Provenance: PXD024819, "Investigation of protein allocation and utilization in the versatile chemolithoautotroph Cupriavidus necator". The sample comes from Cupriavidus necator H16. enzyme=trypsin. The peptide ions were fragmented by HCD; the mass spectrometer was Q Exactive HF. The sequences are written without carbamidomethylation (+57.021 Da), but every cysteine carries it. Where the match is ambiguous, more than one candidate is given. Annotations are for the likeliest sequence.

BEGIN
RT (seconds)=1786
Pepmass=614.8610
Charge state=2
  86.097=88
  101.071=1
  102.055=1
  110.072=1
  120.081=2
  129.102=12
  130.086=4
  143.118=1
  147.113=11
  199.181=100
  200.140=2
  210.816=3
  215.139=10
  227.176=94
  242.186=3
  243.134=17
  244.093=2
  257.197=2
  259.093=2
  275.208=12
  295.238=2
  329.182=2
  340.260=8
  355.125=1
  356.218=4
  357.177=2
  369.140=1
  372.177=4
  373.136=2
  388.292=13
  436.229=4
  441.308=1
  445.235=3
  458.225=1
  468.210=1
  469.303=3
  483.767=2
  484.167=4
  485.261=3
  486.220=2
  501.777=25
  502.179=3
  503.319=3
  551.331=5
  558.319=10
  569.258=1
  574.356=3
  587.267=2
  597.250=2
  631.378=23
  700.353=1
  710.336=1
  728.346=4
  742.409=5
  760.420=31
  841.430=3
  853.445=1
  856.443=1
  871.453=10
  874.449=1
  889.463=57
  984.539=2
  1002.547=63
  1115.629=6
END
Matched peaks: 147.11: y1, 275.21: y2, 388.29: y3, 503.32: y4, 574.36: y5, 631.38: y6, 760.42: y7, 889.46: y8, 445.24: y8 2+, 1002.55: y9, 501.78: y9 2+, 1115.63: y10, 558.32: y10 2+, 227.18: b2, 340.26: b3, 469.30: b4, 841.43: b8, 129.10: y1-H2O, 130.09: y1-NH3, 257.20: y2-H2O, 742.41: y7-H2O, 871.45: y8-H2O, 436.23: y8-H2O 2+, 984.54: y9-H2O, 199.18: a2, 441.31: a4, 215.14: int(IE-CO), 242.19: int(IK), 243.13: int(IE), 244.09: int(GAD), 259.09: int(EE), 356.22: int(LIE), 357.18: int(GADI), 372.18: int(IEE), 373.14: int(EGAD), 485.26: int(LIEE), 86.10: L/I immonium, 102.06: E immonium
Candidates, best first:
1. LLIEEGADIKK (99%)
PTMs: none | Chemical formula: C55H97N13O18 | Calculated monoisotopic mass: 1227.7075 Da | Intensity explained: 93% | Bonds covered: 10 of 10 | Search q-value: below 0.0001 | Taxon: Cupriavidus necator | Neutral mass: 1227.707 Da | Order not fixed by the main ion series: none